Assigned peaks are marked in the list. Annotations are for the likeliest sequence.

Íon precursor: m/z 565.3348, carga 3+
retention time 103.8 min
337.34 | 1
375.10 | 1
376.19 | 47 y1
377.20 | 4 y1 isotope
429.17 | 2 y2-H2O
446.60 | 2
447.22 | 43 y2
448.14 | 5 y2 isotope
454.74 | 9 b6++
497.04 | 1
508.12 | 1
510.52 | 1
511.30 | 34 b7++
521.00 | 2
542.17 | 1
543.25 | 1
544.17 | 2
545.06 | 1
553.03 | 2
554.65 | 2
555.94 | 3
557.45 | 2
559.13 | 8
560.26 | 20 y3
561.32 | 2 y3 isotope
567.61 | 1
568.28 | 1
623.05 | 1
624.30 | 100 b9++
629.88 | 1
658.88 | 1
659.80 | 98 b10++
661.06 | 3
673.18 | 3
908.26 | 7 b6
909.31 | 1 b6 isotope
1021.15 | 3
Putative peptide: (+229.16)-SNAYQDLLLAK(+229.16), probability 0.99
Modified residues: a TMT 6/10/11-plex tag on the N-terminus and a TMT 6/10/11-plex tag on K11; Molecular formula: C71[13C]8H130N16[15N]2O22; Precursor mass error: +0.6 ppm; Share of listed intensity explained: 89%; Cleavages seen: 5 of 10; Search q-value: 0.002; From protein: Regulator of G-protein signaling 6 (Rgs6, Q9Z2H2); Neutral mass: 1692.983 Da; Residues whose order the peaks leave open: S1-D6

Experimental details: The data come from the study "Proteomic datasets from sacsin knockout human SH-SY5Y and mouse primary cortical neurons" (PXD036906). The analysed material came from Mus musculus. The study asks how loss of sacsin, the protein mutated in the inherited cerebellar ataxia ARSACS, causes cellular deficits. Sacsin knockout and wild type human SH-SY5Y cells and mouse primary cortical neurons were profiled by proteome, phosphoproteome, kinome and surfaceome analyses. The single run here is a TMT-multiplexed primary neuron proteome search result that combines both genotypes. Protease used: trypsin. The method of fragmentation was CID. Fragment tolerance: 0.5 m/z.